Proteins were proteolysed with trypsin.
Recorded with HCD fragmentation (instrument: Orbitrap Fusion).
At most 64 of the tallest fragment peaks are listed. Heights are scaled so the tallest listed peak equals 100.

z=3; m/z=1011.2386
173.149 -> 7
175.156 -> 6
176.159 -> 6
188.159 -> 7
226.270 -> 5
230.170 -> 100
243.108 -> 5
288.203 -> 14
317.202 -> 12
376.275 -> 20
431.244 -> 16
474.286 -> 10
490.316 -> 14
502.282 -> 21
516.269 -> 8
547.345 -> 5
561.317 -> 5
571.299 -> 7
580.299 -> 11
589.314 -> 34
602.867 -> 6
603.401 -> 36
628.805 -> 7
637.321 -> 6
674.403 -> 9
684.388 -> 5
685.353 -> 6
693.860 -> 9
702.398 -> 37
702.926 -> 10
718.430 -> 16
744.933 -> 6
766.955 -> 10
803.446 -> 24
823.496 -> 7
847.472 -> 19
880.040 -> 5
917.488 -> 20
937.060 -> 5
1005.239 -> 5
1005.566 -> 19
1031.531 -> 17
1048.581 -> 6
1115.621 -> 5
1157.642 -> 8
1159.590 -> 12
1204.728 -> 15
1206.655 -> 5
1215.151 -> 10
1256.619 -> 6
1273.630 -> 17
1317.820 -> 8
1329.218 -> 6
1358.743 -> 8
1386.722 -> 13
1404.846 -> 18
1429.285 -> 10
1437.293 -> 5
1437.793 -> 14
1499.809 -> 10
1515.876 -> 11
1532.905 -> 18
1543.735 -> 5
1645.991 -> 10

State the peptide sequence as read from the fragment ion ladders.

The precursor, m/z 1011.2386 with charge state 3+, has neutral mass 3030.694 Da.

y series | from C-terminus | start H2O + H+ (19.018):
y1 376.275: +357.257 = K(+229.16)
y2 490.316: +114.041 = N
y3 603.401: +113.085 = L/I
y4 718.430: +115.029 = D
y5 847.472: +129.042 = E
y6 1204.728: +357.256 = K(+229.16)
y7 1317.820: +113.092 = L/I
y8 1404.846: +87.026 = S
y9 1532.905: +128.059 = Q
y10 1645.991: +113.086 = L/I
From the final y ion to the whole peptide (MH+): 1385.71 = residues left unassigned

b series, read from the N-terminus, beginning at a proton (1.007):
b1 317.202: +316.195 = S with the terminal +229.16
b2 431.244: +114.042 = N
b3 502.282: +71.038 = A
b4 589.314: +87.032 = S
b5 702.398: +113.084 = L/I
b6 803.446: +101.048 = T
b7 917.488: +114.042 = N
b8 1031.531: +114.043 = N
b9 1159.590: +128.059 = Q
b10 1273.630: +114.040 = N
b11 1386.722: +113.092 = L/I
b12 1499.809: +113.087 = L/I

Sequence matched: [+229.1629]-SNASLTNNQNLIQSLK[+229.1629]EDLNK[+229.1629] (theoretical mass 3030.692 Da). The mass differences alone cannot distinguish L from I.

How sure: almost certain, 99%
Peak assignments: cleaved tag 230.17, int NQ 243.11, b1 317.20, y1 376.28, b2 431.24, a3 474.29, y2 490.32, b3 502.28, a4 561.32, b4-H2O 571.30, b4 589.31, y6 2+ 602.87, y3 603.40, a5 674.40, b5-H2O 684.39, b5 702.40, y8 2+ 702.93, y4 718.43, y9 2+ 766.96, b6 803.45, y10 2+ 823.50, y5 847.47, y11 2+ 880.04, b7 917.49, y12 2+ 937.06, prec-H2O 3+ 1005.24, prec-NH3 3+ 1005.57, b8 1031.53, b17 2+ 1157.64, b9 1159.59, y6 1204.73, b18 2+ 1215.15, b10 1273.63, y7 1317.82, b11 1386.72, y8 1404.85, b12 1499.81, y9-NH3 1515.88, y9 1532.91, y10 1645.99